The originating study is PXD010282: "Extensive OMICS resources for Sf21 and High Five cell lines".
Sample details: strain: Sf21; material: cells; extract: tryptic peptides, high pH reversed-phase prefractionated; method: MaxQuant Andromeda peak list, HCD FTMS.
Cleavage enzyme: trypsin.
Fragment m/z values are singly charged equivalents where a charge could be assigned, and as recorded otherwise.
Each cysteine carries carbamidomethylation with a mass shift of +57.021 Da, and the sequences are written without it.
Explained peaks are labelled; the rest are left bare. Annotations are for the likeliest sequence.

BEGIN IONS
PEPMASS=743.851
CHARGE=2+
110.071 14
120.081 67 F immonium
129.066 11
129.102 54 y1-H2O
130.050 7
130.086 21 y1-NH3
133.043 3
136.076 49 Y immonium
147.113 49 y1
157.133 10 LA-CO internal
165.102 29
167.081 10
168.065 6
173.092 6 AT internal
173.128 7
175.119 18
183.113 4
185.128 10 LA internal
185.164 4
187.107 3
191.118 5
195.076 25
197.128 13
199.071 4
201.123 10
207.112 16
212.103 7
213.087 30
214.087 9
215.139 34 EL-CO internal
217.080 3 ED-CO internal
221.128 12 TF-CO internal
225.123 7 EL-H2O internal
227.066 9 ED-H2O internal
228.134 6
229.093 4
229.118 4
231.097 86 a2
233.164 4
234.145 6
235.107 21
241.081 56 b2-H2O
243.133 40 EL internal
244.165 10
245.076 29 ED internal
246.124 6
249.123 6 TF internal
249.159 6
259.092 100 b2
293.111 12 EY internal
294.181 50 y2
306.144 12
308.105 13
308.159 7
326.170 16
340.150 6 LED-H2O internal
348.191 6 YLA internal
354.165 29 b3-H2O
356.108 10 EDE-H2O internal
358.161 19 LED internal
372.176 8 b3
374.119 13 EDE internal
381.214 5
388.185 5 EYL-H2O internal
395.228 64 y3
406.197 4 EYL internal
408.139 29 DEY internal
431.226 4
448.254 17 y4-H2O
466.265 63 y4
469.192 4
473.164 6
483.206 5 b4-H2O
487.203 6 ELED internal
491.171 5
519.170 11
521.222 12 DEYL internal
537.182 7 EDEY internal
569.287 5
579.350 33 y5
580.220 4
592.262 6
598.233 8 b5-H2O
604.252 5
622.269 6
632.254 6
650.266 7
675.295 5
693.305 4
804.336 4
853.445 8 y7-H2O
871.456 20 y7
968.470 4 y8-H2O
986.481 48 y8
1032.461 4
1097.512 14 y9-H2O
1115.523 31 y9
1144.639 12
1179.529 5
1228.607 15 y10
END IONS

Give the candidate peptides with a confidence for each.
  EELEDEYLATFK: 0.99

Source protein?
Sorting nexin-6 isoform X1 (LOC118280197, A0A9R0F2C1, Spodoptera frugiperda), residues 152 to 163; it is shared, with other genes numbering 2.

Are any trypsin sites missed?
No, none.